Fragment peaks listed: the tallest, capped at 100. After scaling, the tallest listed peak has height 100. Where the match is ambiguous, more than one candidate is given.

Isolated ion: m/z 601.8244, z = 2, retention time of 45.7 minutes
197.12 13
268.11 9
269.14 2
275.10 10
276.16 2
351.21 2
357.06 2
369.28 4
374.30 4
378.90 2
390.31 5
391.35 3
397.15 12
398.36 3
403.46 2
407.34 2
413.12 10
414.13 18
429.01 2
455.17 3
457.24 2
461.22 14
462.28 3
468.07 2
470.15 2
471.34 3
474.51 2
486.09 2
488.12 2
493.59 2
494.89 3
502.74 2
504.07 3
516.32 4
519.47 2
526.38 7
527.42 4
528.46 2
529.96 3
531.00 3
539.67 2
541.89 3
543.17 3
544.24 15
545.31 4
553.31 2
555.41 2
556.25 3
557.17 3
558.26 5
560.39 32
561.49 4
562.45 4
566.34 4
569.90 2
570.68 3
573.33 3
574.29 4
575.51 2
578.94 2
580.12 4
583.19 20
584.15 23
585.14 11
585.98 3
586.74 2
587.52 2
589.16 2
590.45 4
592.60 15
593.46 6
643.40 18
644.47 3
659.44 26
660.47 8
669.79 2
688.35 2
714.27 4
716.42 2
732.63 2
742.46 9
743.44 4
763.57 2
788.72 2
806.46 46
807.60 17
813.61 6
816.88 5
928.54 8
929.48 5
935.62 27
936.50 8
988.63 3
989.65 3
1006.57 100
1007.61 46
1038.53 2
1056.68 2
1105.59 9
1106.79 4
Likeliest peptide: PVAEFVVADGAK [very strong, 99%]
Molecular formula: C55H87N13O17
Calculated monoisotopic mass: 1201.6343 Da
Mass error: -0.0 ppm
Source protein: Desulfoferrodoxin (SAMN02745229_01306, A0A1M5XSY4)
Position in protein: 95-106
Precursor neutral mass: 1201.634 Da
Interpreted peaks:
m/z 197.12: b2
m/z 268.11: b3
m/z 275.10: y3
m/z 369.28: a4
m/z 390.31: y4
m/z 397.15: b4
m/z 461.22: y5
m/z 462.28: y5 M+1
m/z 516.32: a5
m/z 526.38: b5-H2O
m/z 544.24: b5
m/z 545.31: b5 M+1
m/z 560.39: y6
m/z 561.49: y6 M+1
m/z 592.60: p-H2O^2+
m/z 643.40: b6
m/z 644.47: b6 M+1
m/z 659.44: y7
m/z 660.47: y7 M+1
m/z 742.46: b7
m/z 743.44: b7 M+1
m/z 806.46: y8
m/z 807.60: y8 M+1
m/z 813.61: b8
m/z 928.54: b9
m/z 929.48: b9 M+1
m/z 935.62: y9
m/z 936.50: y9 M+1
m/z 1006.57: y10
m/z 1007.61: y10 M+1
m/z 1038.53: b11-H2O
m/z 1056.68: b11
m/z 1105.59: y11
m/z 1106.79: y11 M+1

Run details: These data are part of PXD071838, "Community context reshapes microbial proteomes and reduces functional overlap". Enzyme: trypsin. The fragmentation method was CID. The fragment scans are low resolution (about ±0.5 m/z).